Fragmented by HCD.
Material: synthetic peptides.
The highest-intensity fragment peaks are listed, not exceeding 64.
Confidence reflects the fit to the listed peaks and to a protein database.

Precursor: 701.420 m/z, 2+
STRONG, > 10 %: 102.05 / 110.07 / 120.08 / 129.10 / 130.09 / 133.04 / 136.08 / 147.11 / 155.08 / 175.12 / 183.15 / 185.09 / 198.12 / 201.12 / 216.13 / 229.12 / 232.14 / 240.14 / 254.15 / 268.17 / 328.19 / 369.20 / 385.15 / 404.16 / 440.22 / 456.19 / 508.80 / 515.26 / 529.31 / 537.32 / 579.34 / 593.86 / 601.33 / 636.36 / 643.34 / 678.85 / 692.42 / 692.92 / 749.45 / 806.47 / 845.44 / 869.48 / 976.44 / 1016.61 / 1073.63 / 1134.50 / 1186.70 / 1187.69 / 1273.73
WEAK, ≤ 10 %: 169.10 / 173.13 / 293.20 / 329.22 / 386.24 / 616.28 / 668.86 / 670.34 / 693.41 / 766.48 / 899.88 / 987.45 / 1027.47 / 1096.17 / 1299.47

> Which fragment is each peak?
mz,ion
175.12,y1
232.14,y2
369.20,y3
579.34,y5
636.36,y6
749.45,y7
806.47,y8
1016.61,y10
508.80,y10²⁺
1073.63,y11
537.32,y11²⁺
1186.70,y12
593.86,y12²⁺
1273.73,y13
216.13,b2
329.22,b3
386.24,b4
766.48,b8
198.12,b2-H2O
692.42,precursor-H2O²⁺
692.92,precursor-NH3²⁺
155.08,int GP
173.13,int SL-CO
201.12,int SL
268.17,int LGP
110.07,immonium H

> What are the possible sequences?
{"KSLGPLGIGPLHGR": "99%"}

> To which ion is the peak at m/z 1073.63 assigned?
Assignment for m/z 1073.63: y11, i.e. the last 11 residues (GPLGIGPLHGR), charge 1+.

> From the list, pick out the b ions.
b2, b3, b4 and b8.

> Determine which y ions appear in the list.
y1, y2, y3, y5, y6, y7, y8, y10, y11, y12 and y13.